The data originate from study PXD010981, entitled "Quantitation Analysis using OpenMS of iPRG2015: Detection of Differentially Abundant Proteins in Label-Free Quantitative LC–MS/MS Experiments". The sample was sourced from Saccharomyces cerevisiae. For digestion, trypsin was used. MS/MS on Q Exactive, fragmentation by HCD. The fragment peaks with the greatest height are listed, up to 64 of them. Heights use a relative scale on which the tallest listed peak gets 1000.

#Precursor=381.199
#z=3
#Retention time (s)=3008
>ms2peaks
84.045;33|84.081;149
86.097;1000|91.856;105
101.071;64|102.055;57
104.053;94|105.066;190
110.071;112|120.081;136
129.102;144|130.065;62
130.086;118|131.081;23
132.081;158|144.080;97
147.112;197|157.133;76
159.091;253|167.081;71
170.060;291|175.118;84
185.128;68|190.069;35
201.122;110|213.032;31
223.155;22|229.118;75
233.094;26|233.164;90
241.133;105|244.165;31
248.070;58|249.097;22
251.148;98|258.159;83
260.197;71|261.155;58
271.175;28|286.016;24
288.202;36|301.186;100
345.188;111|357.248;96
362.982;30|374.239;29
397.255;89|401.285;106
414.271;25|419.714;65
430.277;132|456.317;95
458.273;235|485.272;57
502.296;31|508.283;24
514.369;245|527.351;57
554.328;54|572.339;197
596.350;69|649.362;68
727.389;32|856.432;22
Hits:
1) WVEMAQHLK: 99%
PTMs: none; Bonds covered: 6 of 8; Precursor neutral mass: 1140.575 Da
Peak assignments:
  147.112 y1
  260.197 y2
  397.255 y3
  596.350 y5
  727.389 y6
  856.432 y7
  129.102 y1-H2O
  130.086 y1-NH3
  508.283 y4-NH3
  419.714 y7-H2O^2+
  258.159 a2
  84.045 Imm-E-H2O
  84.081 Imm-K-NH3
  86.097 Imm-L/I
  101.071 Imm-Q
  102.055 Imm-E
  104.053 Imm-M
  110.071 Imm-H
  159.091 Imm-W